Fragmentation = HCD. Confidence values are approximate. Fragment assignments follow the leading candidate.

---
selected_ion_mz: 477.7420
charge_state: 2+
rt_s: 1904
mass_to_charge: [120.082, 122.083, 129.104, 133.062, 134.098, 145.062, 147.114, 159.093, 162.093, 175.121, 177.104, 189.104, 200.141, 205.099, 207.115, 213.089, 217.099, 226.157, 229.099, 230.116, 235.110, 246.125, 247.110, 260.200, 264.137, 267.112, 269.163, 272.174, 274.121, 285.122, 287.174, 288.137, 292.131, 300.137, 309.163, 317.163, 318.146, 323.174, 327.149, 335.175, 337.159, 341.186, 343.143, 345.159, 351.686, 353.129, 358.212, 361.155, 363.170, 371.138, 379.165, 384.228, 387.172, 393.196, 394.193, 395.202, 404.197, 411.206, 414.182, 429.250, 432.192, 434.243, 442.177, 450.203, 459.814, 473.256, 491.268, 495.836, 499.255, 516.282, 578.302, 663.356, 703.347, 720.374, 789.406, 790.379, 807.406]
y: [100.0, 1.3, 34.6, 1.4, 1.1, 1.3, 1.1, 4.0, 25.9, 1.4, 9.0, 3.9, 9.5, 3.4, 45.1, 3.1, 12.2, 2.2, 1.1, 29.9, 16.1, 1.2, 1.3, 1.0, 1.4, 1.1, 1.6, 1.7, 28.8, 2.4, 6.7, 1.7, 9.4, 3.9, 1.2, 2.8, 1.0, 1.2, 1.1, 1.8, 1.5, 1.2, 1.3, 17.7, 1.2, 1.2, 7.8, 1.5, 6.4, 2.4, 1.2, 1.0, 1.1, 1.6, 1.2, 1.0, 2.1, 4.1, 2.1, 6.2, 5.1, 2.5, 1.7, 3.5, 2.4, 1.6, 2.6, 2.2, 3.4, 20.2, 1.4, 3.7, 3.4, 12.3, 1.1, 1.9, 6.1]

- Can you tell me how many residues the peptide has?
  The peptide has 9 residues.

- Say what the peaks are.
  imm(F) 120.082
y1 133.062
internal-SG 145.062
internal-GF-CO 177.104
internal-AK 200.141
internal-GF 205.099
a2 207.115
y2-NH3 213.089
b2-H2O 217.099
internal-KP 226.157
y2 230.116
b2 235.110
a3 264.137
internal-SAK-H2O 269.163
b3-H2O 274.121
internal-SAK 287.174
b3 292.131
y6-H2O(2+) 323.174
y3-NH3 341.186
y7-H2O(2+) 351.686
y3 358.212
internal-GFSA 363.170
internal-SGFS 379.165
internal-SAKP 384.228
y8-H2O(2+) 395.202
y4 429.250
internal-FSAK 434.243
y5-NH3 499.255
y5 516.282
y6 663.356
y7-NH3 703.347
y7 720.374
y8-NH3 790.379
y8 807.406

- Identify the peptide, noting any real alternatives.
  FSGFSAKPN [confident, 99%]